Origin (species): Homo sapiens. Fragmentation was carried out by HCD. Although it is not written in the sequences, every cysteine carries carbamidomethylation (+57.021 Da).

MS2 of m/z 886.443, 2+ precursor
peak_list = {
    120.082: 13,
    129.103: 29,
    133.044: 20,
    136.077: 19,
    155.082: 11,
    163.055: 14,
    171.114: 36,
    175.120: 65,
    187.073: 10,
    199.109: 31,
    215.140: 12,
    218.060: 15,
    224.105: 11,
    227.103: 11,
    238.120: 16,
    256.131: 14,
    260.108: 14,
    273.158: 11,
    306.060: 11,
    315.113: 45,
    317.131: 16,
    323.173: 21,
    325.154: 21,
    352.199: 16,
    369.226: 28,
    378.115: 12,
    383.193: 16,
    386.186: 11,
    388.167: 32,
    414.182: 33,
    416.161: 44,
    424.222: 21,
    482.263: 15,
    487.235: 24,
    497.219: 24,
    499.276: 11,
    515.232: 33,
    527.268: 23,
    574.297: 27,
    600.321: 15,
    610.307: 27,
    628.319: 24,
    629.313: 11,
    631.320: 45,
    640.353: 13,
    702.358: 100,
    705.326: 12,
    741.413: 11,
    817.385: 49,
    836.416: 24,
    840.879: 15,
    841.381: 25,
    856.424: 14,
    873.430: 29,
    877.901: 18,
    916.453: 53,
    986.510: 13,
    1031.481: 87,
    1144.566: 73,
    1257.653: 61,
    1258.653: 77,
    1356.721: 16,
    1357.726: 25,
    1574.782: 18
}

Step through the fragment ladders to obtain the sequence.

Neutral mass 1770.871 Da (precursor m/z 886.443, 2+).

y ladder, read from the C-terminal end, beginning with water plus a proton (19.018):
y1 175.120: +156.102 = R
y? 574.297: +399.177 = a gap, left open
y? 631.320: +57.023 = G
y? 702.358: +71.038 = A
y? 817.385: +115.027 = D
y? 916.453: +99.068 = V
y? 1031.481: +115.028 = D
y? 1144.566: +113.085 = L/I
y? 1257.653: +113.087 = L/I
y? 1356.721: +99.068 = V
From the last y ion up to MH+: 415.16 = a gap, left open

Reading the b ions from the N-terminus, with a proton (1.007) as the start:
b2 199.109: +198.102 = a gap that fits P + T (order open)
b3 256.131: +57.022 = G
b4 416.161: +160.030 = C(+57.02)
b5 515.232: +99.071 = V
b6 628.319: +113.087 = L/I
b8 856.424: +228.105 = a gap that fits D + L/I, or E + V, or M + P, or N + N (order open)

So far the sequence reads (198.102 Da)GCVLLDVDAG(399.177 Da)R, with masses in place of the unread parts. L is written for L/I.

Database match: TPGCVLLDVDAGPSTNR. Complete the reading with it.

198.102: TP, 198.100 by calculation
399.177: PSTN, 399.175 by calculation
The peptide's calculated mass is 1770.857 Da.

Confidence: secure, 99%
Ions assigned: {"133.044": "imm. C(cam)", "155.082": "int(PG)", "171.114": "a2", "175.120": "y1", "187.073": "int(DA)", "199.109": "b2", "218.060": "int(GC)", "238.120": "b3-H2O", "256.131": "b3", "260.108": "int(CV)", "315.113": "int(PGC)", "317.131": "int(GCV)", "388.167": "a4", "414.182": "int(PGCV)", "416.161": "b4", "487.235": "a5", "497.219": "b5-H2O", "515.232": "b5", "527.268": "int(PGCVL)", "574.297": "y5", "600.321": "a6", "610.307": "b6-H2O", "628.319": "b6", "631.320": "y6", "640.353": "int(PGCVLL)", "702.358": "y7", "817.385": "y8", "856.424": "b8", "916.453": "y9", "1031.481": "y10", "1144.566": "y11", "1257.653": "y12", "1258.653": "y12 isotope", "1356.721": "y13", "1357.726": "y13 isotope"}